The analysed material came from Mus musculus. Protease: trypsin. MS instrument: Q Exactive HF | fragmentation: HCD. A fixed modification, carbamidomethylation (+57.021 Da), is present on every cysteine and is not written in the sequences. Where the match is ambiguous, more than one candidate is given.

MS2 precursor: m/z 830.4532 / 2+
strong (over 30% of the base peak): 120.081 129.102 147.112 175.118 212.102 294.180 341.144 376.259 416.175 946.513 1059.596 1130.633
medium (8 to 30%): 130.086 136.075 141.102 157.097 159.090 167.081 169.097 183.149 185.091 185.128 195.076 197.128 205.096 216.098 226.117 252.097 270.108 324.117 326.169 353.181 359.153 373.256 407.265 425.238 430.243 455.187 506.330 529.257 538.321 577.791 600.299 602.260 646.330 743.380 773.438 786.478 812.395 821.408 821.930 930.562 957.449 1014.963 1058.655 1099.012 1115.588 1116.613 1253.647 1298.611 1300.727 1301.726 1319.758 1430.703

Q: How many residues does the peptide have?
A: It has 14 residues.

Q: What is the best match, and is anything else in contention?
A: NPENFKVPLDVIFK
Confidence: 99%
Close rivals: none found

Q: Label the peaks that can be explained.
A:
147.112,y1
294.180,y2
407.265,y3
506.330,y4
930.562,y8
1058.655,y9
1319.758,y11
773.438,y13++
212.102,b2
341.144,b3
455.187,b4
602.260,b5
577.791,b10++
1253.647,b11
129.102,y1-H2O
130.086,y1-NH3
195.076,b2-NH3
324.117,b3-NH3
812.395,b7-NH3
326.169,internal PLD
425.238,internal VPLD
538.321,internal PLDVI
120.081,imm F

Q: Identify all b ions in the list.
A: b2, b3, b4, b5, b10 and b11.

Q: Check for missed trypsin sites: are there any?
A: Missed cleavage count: 1; located after K6.

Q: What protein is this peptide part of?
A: Lysosome-associated membrane glycoprotein 2 (Lamp2, P17047), residues 135 to 148.

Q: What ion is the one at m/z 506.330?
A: m/z 506.330 is assigned as y4, that is, the last 4 residues (VIFK), charge 1+.